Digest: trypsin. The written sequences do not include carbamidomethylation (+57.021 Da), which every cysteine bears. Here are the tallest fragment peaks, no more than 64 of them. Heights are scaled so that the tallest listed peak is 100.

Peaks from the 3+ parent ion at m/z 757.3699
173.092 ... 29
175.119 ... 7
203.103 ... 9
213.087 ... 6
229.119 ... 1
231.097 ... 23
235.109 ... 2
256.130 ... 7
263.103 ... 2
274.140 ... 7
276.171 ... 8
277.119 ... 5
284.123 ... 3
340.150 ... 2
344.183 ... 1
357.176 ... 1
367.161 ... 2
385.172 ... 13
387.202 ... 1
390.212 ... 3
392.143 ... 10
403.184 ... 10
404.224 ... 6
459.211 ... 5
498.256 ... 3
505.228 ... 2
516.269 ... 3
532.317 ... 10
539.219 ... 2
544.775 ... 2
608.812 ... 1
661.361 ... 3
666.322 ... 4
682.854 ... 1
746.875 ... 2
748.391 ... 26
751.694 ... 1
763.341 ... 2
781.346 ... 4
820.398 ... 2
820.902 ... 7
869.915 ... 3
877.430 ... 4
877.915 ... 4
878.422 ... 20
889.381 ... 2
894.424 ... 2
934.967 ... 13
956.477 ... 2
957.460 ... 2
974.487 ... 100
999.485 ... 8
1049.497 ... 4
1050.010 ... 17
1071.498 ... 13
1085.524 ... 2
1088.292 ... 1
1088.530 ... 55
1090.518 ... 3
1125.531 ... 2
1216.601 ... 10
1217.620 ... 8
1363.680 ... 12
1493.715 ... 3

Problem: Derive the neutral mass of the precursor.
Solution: Mass (neutral) 2269.088 Da, computed as (m/z − 1.00728) × 3.

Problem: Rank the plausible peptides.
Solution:
1. TATEIDFEFKNPESEKTQR (confidence 0.99)

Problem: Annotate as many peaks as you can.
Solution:
- 173.09: b2
- 175.12: y1
- 203.10: internal-TE-CO
- 213.09: internal-TE-H2O
- 229.12: internal-ID
- 231.10: internal-TE
- 235.11: internal-DF-CO
- 256.13: b3-H2O
- 263.10: internal-DF
- 274.14: b3
- 276.17: internal-FK
- 277.12: internal-FE
- 344.18: internal-TEI
- 385.17: b4-H2O
- 387.20: y3-NH3
- 390.21: internal-FKN
- 392.14: internal-DFE
- 403.18: b4
- 404.22: y3
- 498.26: b5-H2O
- 505.23: internal-EIDF
- 516.27: b5
- 532.32: y4
- 544.78: y9^2+
- 608.81: y10^2+
- 661.36: y5
- 666.32: y16^3+
- 746.88: y12^2+
- 748.39: y6
- 751.69: p-NH3^3+
- 820.40: y13^2+
- 877.43: y7
- 877.92: y14^2+
- 889.38: b8-H2O
- 956.48: y8-H2O
- 957.46: y8-NH3
- 974.49: y8
- 1049.50: y17^2+
- 1071.50: y9-NH3
- 1088.53: y9
- 1363.68: y11